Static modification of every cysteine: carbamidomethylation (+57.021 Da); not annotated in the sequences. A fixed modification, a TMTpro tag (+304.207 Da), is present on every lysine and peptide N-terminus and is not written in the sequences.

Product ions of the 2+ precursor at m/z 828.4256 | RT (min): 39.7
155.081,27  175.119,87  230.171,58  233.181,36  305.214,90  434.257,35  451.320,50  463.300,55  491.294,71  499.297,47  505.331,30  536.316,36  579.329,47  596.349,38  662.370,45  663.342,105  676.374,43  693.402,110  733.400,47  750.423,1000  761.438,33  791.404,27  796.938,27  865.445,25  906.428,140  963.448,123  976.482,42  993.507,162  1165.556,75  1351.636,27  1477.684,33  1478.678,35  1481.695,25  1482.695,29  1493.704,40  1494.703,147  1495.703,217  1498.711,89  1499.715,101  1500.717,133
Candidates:
1. WGDQDGPPPGLGR (secure, 99%)
Elemental formula: C67[13C]7H111N19[15N]2O22; Monoisotopic mass: 1654.8388 Da; Mass error: -1.3 ppm; Backbone bonds with an ion: 8 of 12; Protein match: E3 ubiquitin-protein ligase HERC2 (HERC2, O95714); Residues: 1881-1893; Taxon: Homo sapiens; Order taken from the database: G2-D3, P9-G12
Matched peaks:
155.081,27 [int(GP)]  175.119,87 [y(1)]  230.171,58 [none]  233.181,36 [none]  305.214,90 [tag ion]  434.257,35 [none]  451.320,50 [none]  463.300,55 [a(1)]  491.294,71 [b(1)]  499.297,47 [y(5)]  505.331,30 [none]  536.316,36 [none]  579.329,47 [y(6)-NH3]  596.349,38 [y(6)]  662.370,45 [none]  663.342,105 [b(3)]  676.374,43 [y(7)-NH3]  693.402,110 [y(7)]  733.400,47 [y(8)-NH3]  750.423,1000 [y(8)]  761.438,33 [none]  791.404,27 [b(4)]  796.938,27 [none]  865.445,25 [y(9)]  906.428,140 [b(5)]  963.448,123 [b(6)]  976.482,42 [y(10)-NH3]  993.507,162 [y(10)]  1165.556,75 [y(12)]  1351.636,27 [none]  1477.684,33 [none]  1478.678,35 [none]  1481.695,25 [none]  1482.695,29 [none]  1493.704,40 [none]  1494.703,147 [none]  1495.703,217 [none]  1498.711,89 [none]  1499.715,101 [none]  1500.717,133 [none]

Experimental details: The sample comes from Homo sapiens. The proteins underwent trypsin digestion. The technique used to fragment the peptides was HCD.